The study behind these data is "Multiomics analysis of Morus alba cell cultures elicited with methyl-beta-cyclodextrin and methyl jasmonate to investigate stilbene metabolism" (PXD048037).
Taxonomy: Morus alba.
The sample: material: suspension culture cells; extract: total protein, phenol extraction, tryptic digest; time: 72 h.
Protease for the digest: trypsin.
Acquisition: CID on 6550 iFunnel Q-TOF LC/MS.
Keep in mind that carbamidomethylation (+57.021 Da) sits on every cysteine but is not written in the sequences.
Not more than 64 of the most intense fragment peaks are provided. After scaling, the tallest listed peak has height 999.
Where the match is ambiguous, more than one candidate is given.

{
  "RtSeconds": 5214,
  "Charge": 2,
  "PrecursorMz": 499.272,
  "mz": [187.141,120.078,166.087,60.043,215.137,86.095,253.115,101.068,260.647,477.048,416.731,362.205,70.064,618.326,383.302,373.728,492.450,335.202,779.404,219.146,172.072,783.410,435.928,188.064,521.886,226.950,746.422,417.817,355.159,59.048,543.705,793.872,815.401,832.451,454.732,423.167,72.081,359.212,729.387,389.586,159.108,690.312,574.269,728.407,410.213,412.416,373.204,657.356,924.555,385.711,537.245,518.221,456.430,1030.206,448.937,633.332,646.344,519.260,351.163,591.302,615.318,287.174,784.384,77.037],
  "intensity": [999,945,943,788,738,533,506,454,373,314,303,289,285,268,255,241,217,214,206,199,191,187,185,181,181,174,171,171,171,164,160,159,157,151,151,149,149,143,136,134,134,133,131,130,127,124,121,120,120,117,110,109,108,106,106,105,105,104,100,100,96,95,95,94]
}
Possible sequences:
1. TLFVGNLSF, fairly confident
Modifications: none | Intensity explained: 45% | Cleavages seen: 4 of 8 | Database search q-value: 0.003 | Source protein: RRM domain-containing protein (L484_018090, W9R5T2) | Location: 410-418 | Neutral mass: 996.529 Da | Cleavage: one end was not made by the enzyme | Residues whose order the peaks leave open: T1-L2, V4-L7
Assigned peaks:
| m/z | ion |
|---|---|
| 166.09 | y1+ +F |
| 253.12 | y2+ +S |
| 783.41 | y7+ |
| 215.14 | b2+ +TL |
| 362.21 | b3+ +F |
| 832.45 | b8+ |
| 519.26 | y5-H2O+ |
| 618.33 | y6-H2O+ |
| 615.32 | b6-NH3+ |
| 728.41 | b7-NH3+ |
| 187.14 | a2+ |
| 60.04 | imm. S |
| 72.08 | imm. V |
| 86.10 | imm. L/I |
| 120.08 | imm. F |